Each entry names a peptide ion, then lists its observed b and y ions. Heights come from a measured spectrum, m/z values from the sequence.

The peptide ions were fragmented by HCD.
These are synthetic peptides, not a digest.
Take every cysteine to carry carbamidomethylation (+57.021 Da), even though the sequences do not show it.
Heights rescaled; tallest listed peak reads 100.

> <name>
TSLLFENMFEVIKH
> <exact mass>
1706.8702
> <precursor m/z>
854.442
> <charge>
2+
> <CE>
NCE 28
           Product m/z    RelativeIntensity %             assignment
--------------------------------------------------------------------
                156.08                   91.5                     y1
                189.09                   20.0                     b2
                302.17                   70.3                     b3
                397.26                   26.1                     y3
                415.26                   44.1                     b4
                496.32                   16.1                     y4
                562.32                   12.1                     b5
                625.37                   10.8                     y5
                647.32                   18.1                  y10^2
                703.86                   37.4                  y11^2
                760.40                   27.0                  y12^2
                772.44                   24.5                     y6
                803.92                    9.7                  y13^2
                903.48                   17.2                     y7
               1017.52                   40.0                     y8
               1146.56                   58.9                     y9
               1293.63                  100.0                    y10
               1406.71                   17.1                    y11

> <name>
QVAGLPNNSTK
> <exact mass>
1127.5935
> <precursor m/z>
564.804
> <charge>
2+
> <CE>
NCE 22
           Product m/z    RelativeIntensity %             assignment
--------------------------------------------------------------------
                147.11                    1.2                     y1
                228.13                   24.0                     b2
                248.16                    1.2                     y2
                282.14                    6.0                   y5^2
                299.17                    6.7                     b3
                330.67                    5.7                   y6^2
                335.19                    1.2                     y3
                356.19                    2.0                     b4
                387.21                    2.4                   y7^2
                415.72                    1.7                   y8^2
                449.24                    1.0                     y4
                451.24                    8.0                   y9^2
                469.28                    8.0                     b5
                500.77                    0.8                  y10^2
                563.28                    1.7                     y5
                566.33                    0.1                     b6
                660.33                  100.0                     y6
                680.37                    0.1                     b7
                773.42                    3.5                     y7
                794.42                    0.1                     b8
                830.44                   12.6                     y8
                881.45                    0.1                     b9
                901.47                   35.0                     y9
                982.50                    0.2                    b10
               1000.54                    1.0                    y10

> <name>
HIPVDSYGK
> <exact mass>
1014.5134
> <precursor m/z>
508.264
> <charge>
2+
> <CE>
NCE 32
           Product m/z    RelativeIntensity %             assignment
--------------------------------------------------------------------
                147.11                    2.3                     y1
                204.13                    6.8                     y2
                251.15                   59.1                     b2
                367.20                    6.8                     y3
                383.19                    2.0                   y7^2
                439.73                    0.3                   y8^2
                454.23                   13.3                     y4
                569.26                   10.0                     y5
                649.33                    1.0                     b6
                668.33                    3.0                     y6
                765.38                  100.0                     y7
                812.39                    0.4                     b7
                869.42                    0.3                     b8
                878.46                    4.4                     y8

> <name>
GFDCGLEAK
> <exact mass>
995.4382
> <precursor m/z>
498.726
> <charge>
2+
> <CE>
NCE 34
           Product m/z    RelativeIntensity %             assignment
--------------------------------------------------------------------
                147.11                   21.9                     y1
                205.10                   43.1                     b2
                218.15                   41.7                     y2
                320.12                   12.6                     b3
                339.17                    4.5                   y6^2
                347.19                   24.5                     y3
                460.28                   10.8                     y4
                470.22                    0.7                   y8^2
                480.15                    0.9                     b4
                517.30                   48.7                     y5
                677.33                   54.6                     y6
                792.36                  100.0                     y7

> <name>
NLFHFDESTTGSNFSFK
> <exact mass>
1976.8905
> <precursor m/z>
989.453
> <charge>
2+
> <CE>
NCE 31
           Product m/z    RelativeIntensity %             assignment
--------------------------------------------------------------------
                147.11                   47.3                     y1
                228.13                   63.6                     b2
                294.18                   56.4                     y2
                375.20                   54.1                     b3
                381.21                   60.6                     y3
                512.26                   72.8                     b4
                528.28                   33.6                     y4
                642.32                   22.2                     y5
                659.33                   30.5                     b5
                729.36                   19.8                     y6
                774.36                   28.3                     b6
                786.38                   39.1                     y7
                799.35                    9.6                  b14^2
                802.35                   94.8                  y14^2
                875.89                   26.3                  y15^2
                887.43                   31.0                     y8
                903.40                   28.3                     b7
                932.43                    5.5                  y16^2
                988.47                   23.9                     y9
                990.43                   12.8                     b8
               1075.51                   38.2                    y10
               1091.48                    7.5                     b9
               1192.53                    4.4                    b10
               1204.55                   34.4                    y11
               1249.55                    3.4                    b11
               1319.57                   76.7                    y12
               1336.58                    6.0                    b12
               1450.62                   17.0                    b13
               1466.64                  100.0                    y13
               1597.69                    7.5                    b14
               1603.70                   37.8                    y14
               1684.72                    3.1                    b15
               1750.77                    6.4                    y15

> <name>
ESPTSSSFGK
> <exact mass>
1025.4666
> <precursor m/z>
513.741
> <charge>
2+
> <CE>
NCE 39
           Product m/z    RelativeIntensity %             assignment
--------------------------------------------------------------------
                147.11                   15.8                     y1
                204.13                   56.3                     y2
                217.08                    8.2                     b2
                351.20                   40.2                     y3
                405.70                   39.9                   y8^2
                438.23                   28.4                     y4
                525.27                   36.0                     y5
                612.30                   89.6                     y6
                713.35                  100.0                     y7
                810.40                   28.3                     y8
                897.43                    0.8                     y9

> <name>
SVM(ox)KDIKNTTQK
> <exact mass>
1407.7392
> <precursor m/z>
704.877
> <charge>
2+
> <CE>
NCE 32
           Product m/z    RelativeIntensity %             assignment
--------------------------------------------------------------------
                147.11                   18.0                     y1
                187.11                   56.9                     b2
                275.17                   23.6                     y2
                334.14                   27.4                     b3
                376.22                   20.2                     y3
                477.27                   23.4                     y4
                538.31                   15.0                   y9^2
                577.27                   32.9                     b5
                591.31                   46.7                     y5
                611.83                   59.5                  y10^2
                690.35                   26.1                     b6
                719.40                   52.4                     y6
                832.49                   43.9                     y7
                947.52                  100.0                     y8
               1075.61                   46.6                     y9
               1222.65                   11.3                    y10